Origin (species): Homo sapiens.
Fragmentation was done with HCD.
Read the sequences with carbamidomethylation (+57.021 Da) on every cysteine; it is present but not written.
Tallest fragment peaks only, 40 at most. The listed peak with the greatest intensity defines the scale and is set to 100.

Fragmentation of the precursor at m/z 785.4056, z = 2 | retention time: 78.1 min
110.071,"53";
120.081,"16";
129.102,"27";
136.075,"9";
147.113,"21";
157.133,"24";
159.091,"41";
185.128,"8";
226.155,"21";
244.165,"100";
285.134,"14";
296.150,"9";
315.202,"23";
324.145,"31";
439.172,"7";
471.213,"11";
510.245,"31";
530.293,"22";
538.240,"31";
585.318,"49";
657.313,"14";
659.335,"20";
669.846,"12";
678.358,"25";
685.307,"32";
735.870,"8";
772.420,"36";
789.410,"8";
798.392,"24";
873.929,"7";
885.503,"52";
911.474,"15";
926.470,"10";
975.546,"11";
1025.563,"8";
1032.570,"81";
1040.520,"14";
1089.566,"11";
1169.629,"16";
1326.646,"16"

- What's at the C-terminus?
  K, that is, lysine.

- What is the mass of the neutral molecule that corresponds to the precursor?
  It is 1568.797 Da, since (m/z − 1.00728) × 2 gives that value.

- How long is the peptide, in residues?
  Length: 13 residues.

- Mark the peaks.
  y1 +K at 147.113, y2 +P at 244.165, y3 +A at 315.202, y5 +SQ at 530.293, y6 +E at 659.335, y7 +L at 772.420, y8 +L at 885.503, y9 +F at 1032.570, y10 +H at 1169.629, y10++ at 585.318, y11++ +W at 678.358, y12++ +D at 735.870, b4 at 538.240, b5 +F at 685.307, b6 +L at 798.392, b7 +L at 911.474, b8 +E at 1040.520, b11 +SQA at 1326.646, y1-H2O at 129.102, y2-H2O at 226.155, y11-NH3++ at 669.846, a4 at 510.245, a5 at 657.313, int(HF) at 285.134, int(WH-CO) at 296.150, int(WH) at 324.145, int(DWH) at 439.172, int(WHF) at 471.213, imm. H at 110.071, imm. F at 120.081, imm. W at 159.091

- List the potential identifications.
  VDWHFLLESQAPK (confident, 99%)

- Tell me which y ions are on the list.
  y1, y2, y3, y5, y6, y7, y8, y9, y10, y11 and y12.

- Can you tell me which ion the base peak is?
  The ion y2 accounts for m/z 244.165: the last 2 residues (PK), charge 1+.